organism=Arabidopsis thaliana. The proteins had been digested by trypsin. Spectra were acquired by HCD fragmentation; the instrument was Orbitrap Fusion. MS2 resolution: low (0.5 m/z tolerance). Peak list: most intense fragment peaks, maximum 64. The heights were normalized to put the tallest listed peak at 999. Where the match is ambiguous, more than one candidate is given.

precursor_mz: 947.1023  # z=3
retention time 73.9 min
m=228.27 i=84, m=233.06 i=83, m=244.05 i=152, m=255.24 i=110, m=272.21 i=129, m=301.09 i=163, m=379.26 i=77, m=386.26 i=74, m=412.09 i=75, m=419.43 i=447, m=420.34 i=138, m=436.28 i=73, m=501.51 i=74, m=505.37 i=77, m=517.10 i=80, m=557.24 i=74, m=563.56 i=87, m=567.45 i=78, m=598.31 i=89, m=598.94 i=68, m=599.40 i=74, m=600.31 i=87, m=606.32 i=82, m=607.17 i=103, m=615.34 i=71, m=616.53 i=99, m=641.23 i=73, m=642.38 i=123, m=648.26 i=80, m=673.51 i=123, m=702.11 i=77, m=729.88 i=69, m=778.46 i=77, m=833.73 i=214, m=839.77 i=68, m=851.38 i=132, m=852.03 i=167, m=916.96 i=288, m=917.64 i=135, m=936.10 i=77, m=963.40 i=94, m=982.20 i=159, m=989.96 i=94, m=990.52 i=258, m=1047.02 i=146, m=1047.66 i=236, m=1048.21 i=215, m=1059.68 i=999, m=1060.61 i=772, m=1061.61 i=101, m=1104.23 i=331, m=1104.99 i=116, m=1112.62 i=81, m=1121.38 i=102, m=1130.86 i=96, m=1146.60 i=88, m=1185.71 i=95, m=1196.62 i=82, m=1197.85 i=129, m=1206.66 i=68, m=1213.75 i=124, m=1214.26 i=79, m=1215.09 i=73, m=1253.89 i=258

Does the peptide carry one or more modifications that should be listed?
Modifications to report: none.

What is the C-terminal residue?
Residue: arginine (R).

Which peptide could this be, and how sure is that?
{"GLGGEGYLNFMGNEFGHPEWIDFPR": "99%"}

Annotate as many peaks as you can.
- b3, 228.27
- y2-NH3, 255.24
- y2, 272.21
- y3, 419.43
- y3 isotope, 420.34
- b7-H2O, 616.53
- y6, 833.73
- y14++, 851.38
- y16++, 989.96
- y17++, 1047.02
- y8, 1059.68
- y8 isotope, 1060.61
- b12 or y9, 1196.62
- y20++, 1213.75
- y10, 1253.89